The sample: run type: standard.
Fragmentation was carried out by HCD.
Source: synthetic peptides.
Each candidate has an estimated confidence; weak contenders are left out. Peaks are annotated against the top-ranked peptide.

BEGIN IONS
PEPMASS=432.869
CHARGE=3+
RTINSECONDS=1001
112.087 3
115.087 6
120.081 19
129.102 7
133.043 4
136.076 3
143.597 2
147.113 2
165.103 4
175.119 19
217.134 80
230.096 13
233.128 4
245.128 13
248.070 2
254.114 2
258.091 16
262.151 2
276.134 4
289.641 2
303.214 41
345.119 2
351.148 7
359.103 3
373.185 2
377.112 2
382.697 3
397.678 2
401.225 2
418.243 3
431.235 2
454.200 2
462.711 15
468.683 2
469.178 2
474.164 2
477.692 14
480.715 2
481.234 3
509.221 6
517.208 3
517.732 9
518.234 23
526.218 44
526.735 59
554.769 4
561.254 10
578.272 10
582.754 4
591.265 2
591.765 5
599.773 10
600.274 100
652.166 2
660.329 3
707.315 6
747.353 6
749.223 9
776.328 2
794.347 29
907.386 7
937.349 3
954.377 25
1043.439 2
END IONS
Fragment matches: {"175.119": "y1 +R", "262.151": "y2 +S", "578.272": "y4 +C(cam)R", "289.641": "y4 2+", "382.697": "y6 2+ +SV", "462.711": "y7 2+ +C(cam)", "526.735": "y8 2+ +Q", "600.274": "y9 2+ +F", "245.128": "b2 +PF", "373.185": "b3 +Q", "518.234": "b8 2+", "401.225": "y3-NH3", "561.254": "y4-NH3", "660.329": "y5-NH3", "747.353": "y6-NH3", "907.386": "y7-NH3", "454.200": "y7-NH3 2+", "517.732": "y8-H2O 2+", "591.265": "y9-H2O 2+", "591.765": "y9-NH3 2+", "509.221": "b8-H2O 2+", "217.134": "a2", "248.070": "internal-C(cam)S", "276.134": "internal-FQ", "112.087": "immonium R-NH3", "120.081": "immonium F", "133.043": "immonium C(cam)"}
Rank 1: PFQC(cam)SVC(cam)RSR (near certain, 99%)
Modified residues: carbamidomethylation on C4 and carbamidomethylation on C7
Elemental formula: C52H85N19O16S2
Theoretical neutral mass: 1295.5863 Da
Cleavages seen: 7 of 9
Measured neutral mass: 1295.585 Da
Order not fixed by the main ion series: S5-V6, C7-R8
Probably co-isolated: PFPC(cam)SEC(cam)DKR, charge 3, m/z 432.52; its peaks: y2 303.214, y3 418.243, y5 707.315, y6 794.347, y7 954.377